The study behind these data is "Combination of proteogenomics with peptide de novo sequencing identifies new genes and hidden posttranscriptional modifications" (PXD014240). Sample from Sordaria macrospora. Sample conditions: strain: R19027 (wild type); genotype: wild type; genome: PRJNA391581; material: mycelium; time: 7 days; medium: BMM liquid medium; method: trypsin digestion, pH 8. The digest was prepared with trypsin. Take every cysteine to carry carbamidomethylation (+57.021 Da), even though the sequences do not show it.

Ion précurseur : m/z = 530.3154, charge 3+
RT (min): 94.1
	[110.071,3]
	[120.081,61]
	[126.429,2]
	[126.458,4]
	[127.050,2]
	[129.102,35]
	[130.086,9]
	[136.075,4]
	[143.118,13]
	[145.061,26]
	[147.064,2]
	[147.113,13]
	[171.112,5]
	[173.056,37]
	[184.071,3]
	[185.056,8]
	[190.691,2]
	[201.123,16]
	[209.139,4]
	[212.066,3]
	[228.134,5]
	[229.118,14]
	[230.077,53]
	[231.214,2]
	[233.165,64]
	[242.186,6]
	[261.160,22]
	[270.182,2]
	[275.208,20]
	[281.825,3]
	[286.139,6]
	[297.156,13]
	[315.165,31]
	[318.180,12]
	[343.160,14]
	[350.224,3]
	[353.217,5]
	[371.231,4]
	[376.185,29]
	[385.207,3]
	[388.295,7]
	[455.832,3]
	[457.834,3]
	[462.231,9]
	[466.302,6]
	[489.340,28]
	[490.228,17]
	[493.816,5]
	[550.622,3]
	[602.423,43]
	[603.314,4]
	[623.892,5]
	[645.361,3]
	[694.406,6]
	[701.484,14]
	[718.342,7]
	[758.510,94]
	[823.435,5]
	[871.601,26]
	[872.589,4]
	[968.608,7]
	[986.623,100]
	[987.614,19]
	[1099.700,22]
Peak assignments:
120.081,Imm-F
129.102,y1-H2O+
130.086,y1-NH3+
143.118,internal GL-CO
145.061,a2+
147.113,y1+
171.112,internal GL
173.056,b2+
201.123,internal ID-CO
212.066,b3-H2O+
228.134,internal GGL
229.118,internal ID
230.077,b3+
233.165,internal LF-CO
242.186,internal LK
261.160,internal LF
270.182,internal LGV
275.208,y2+
286.139,internal DLG
315.165,a4+
318.180,internal GLF
343.160,b4+
371.231,internal GVLT
376.185,internal FID
385.207,internal DLGV
388.295,y3+
489.340,y4+
490.228,b5+
493.816,y9++
602.423,y5+
603.314,b6+
623.892,y11++
701.484,y6+
718.342,b7+
758.510,y7+
871.601,y8+
968.608,y9-H2O+
986.623,y9+
1099.700,y10+
Proposed sequence: N(deam)GGLFIDLGVLTLKK
P(correct): 98%
Chemical formula: C74H125N17O21; Calculated monoisotopic mass: 1587.9236 Da; Precursor error: +0.5 ppm; Share of listed intensity explained: 88%; Source protein: Uncharacterized protein (SMACR_03939, A0A8S9A350); Protein positions: 423-437; Protein's organism: Sordaria macrospora; Measured neutral mass: 1587.924 Da; Residues the ladder does not order: N1-G2